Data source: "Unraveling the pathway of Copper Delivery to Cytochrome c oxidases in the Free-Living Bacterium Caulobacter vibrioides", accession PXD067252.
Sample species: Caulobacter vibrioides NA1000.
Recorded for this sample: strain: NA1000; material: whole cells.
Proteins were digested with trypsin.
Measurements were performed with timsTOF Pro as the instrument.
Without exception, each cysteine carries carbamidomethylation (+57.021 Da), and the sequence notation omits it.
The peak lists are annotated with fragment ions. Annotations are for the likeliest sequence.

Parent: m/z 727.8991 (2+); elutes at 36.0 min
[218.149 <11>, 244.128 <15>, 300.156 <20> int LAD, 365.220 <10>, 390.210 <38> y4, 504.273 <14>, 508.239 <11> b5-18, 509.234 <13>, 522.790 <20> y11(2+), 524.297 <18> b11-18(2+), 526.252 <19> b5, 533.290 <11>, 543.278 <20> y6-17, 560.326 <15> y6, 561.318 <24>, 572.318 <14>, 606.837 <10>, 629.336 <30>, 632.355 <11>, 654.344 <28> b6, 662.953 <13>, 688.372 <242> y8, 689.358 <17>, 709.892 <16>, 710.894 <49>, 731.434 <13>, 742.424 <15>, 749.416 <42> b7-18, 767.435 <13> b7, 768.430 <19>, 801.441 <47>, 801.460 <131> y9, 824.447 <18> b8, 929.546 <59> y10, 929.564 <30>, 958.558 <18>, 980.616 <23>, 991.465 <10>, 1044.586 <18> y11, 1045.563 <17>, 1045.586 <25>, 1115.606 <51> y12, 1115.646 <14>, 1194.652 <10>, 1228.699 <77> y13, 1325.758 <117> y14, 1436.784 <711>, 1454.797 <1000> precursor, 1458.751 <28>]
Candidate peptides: {"EPLADKLGAAVGASR": "confident, 99%"}
Mods: none; Molecular formula: C62H107N19O21; Mass error: -3.6 ppm; Protein match: Electron transfer flavoprotein subunit alpha (CCNA_00763, A0A0H3C7R1); Protein's organism: Caulobacter vibrioides; Peptide ends: one end was not made by the enzyme; Stretches of unproven order: A10-V11, G12-R15